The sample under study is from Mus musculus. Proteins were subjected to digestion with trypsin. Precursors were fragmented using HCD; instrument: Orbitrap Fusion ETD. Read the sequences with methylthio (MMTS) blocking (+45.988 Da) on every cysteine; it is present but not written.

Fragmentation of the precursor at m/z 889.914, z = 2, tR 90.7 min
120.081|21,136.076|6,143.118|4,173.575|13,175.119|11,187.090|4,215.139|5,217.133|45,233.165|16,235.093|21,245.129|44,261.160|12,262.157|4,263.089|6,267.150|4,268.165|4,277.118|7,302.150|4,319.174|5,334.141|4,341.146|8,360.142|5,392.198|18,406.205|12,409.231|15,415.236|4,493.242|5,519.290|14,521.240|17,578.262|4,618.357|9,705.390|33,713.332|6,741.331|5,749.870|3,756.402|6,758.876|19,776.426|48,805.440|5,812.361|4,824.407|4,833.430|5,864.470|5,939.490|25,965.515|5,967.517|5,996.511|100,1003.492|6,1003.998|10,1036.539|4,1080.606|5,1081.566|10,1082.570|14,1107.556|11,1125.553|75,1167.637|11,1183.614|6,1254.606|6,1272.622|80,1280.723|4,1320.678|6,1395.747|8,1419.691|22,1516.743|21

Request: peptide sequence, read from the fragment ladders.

Since the precursor at m/z 889.914 has charge 2+, its neutral mass is 1777.813 Da.

The y series goes from the C-terminus, and its starting value is water plus a proton (19.018):
y1 175.119: +156.101 = R
y3 319.174: +144.055 = a gap that could be G + S
y4 406.205: +87.031 = S
y5 519.290: +113.085 = L/I
y6 618.357: +99.067 = V
y7 705.390: +87.033 = S
y8 776.426: +71.036 = A
y9 939.490: +163.064 = Y
y10 996.511: +57.021 = G
y11 1125.553: +129.042 = E
y12 1272.622: +147.069 = F
y13 1419.691: +147.069 = F
y14 1516.743: +97.052 = P
Between the last y ion and the whole peptide (MH+): 262.08 = a gap that could be C(+45.99) + L/I, or D + F, or D + M(+15.99), or M + M

We read the b series from the N-terminus, starting from a proton (1.007):
b2 263.089: +262.082 = a gap that could be C(+45.99) + L/I, or D + F, or D + M(+15.99), or M + M
b3 360.142: +97.053 = P

Result: [262.082 Da]PFFEGYASVLS[144.055 Da]R, incomplete where a mass is shown. Any L could be I.

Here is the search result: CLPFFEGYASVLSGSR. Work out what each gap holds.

Gap 262.082 -> C(+45.99)L (262.081)
Gap 144.055 -> GS (144.053)
The whole peptide comes to 1777.817 Da, against 1777.813 measured.

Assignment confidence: 99%
Annotated peaks: {"120.081": "imm. F", "136.076": "imm. Y", "175.119": "y1", "217.133": "internal PF-CO", "235.093": "a2", "245.129": "internal PF", "263.089": "b2", "277.118": "internal FE", "302.150": "y3-NH3", "319.174": "y3", "334.141": "internal FEG", "360.142": "b3", "392.198": "internal PFF", "406.205": "y4", "519.290": "y5", "521.240": "internal PFFE", "578.262": "internal PFFEG", "618.357": "y6", "705.390": "y7", "749.870": "y14-H2O 2+", "758.876": "y14 2+", "776.426": "y8", "939.490": "y9", "996.511": "y10", "1125.553": "y11", "1254.606": "y12-H2O", "1272.622": "y12", "1419.691": "y13", "1516.743": "y14"}